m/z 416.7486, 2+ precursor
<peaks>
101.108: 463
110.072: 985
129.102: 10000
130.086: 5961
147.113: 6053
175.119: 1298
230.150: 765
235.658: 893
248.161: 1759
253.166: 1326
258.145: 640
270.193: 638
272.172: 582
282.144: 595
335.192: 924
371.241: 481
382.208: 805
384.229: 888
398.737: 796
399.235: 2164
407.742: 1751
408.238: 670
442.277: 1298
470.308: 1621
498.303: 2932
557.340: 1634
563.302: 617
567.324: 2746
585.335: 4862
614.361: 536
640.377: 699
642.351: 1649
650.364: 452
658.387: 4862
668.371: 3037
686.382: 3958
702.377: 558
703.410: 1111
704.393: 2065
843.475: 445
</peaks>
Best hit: LREVSTK 0.99
Mods: none
Calculated monoisotopic mass: 831.4814 Da
Precursor error: +1.5 ppm
Matched intensity: 80%
Backbone bonds with an ion: 5 of 6
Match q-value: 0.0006
Protein: Utrophin (UTRN, P46939)
Species: Homo sapiens
Peak assignments: imm(K) (101.108); y1-H2O (129.102); y1-NH3 (130.086); y1 (147.113); y2-H2O (230.150); y2 (248.161); b2-NH3 (253.166); b2 (270.193); y3 (335.192); a3 (371.241); b3-NH3 (382.208); b3 (399.235); parent-H2O^2 (407.742); parent-NH3^2 (408.238); a4 (470.308); b4 (498.303); a5 (557.340); y5 (563.302); b5-H2O (567.324); b5 (585.335); a6 (658.387); b6-H2O (668.371); b6 (686.382); y6-NH3 (702.377)

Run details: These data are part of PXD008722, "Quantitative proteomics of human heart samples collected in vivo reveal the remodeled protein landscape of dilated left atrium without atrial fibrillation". The analysed material came from Homo sapiens. Conditions of this sample: material: right atrium biopsy; clinical group: mitral valve regurgitation; fraction: 1. Proteolytic enzyme: trypsin. MS instrument: Q Exactive | fragmentation: HCD.